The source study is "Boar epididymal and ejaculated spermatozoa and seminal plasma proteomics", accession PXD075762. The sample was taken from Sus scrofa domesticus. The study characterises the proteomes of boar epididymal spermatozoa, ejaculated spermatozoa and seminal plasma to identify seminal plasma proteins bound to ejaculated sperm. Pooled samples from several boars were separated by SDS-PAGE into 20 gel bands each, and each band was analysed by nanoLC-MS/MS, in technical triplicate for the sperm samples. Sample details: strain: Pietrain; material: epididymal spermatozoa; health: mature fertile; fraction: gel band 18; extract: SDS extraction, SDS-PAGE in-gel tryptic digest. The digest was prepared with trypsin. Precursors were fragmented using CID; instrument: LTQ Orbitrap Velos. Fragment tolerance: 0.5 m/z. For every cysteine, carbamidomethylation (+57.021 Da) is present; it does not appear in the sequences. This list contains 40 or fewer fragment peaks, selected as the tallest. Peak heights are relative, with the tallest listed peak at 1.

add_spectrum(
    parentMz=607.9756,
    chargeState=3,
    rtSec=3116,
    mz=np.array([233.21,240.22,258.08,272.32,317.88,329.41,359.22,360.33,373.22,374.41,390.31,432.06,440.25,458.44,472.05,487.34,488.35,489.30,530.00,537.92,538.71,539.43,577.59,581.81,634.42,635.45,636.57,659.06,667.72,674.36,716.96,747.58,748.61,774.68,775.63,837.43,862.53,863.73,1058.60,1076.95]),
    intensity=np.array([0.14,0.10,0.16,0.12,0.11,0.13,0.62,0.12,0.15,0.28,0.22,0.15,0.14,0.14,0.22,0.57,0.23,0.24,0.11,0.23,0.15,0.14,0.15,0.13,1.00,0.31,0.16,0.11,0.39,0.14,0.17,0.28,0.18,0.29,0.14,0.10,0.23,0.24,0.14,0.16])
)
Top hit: CNDVEKTLDIFKSPR
Confidence in the match: confident, 99%
Calculated mass: 1820.9091 Da
Precursor mass error: -2.3 ppm
Backbone bonds with an ion: 9 of 14
Peak assignments:
272.32 y2
359.22 y3
487.34 y4
634.42 y5
317.88 y5++
747.58 y6
862.53 y7
432.06 y7++
667.72 y11++
716.96 y12++
774.68 y13++
390.31 b3
489.30 b4
258.08 b2-NH3
360.33 y3 M+1
635.45 y5 M+1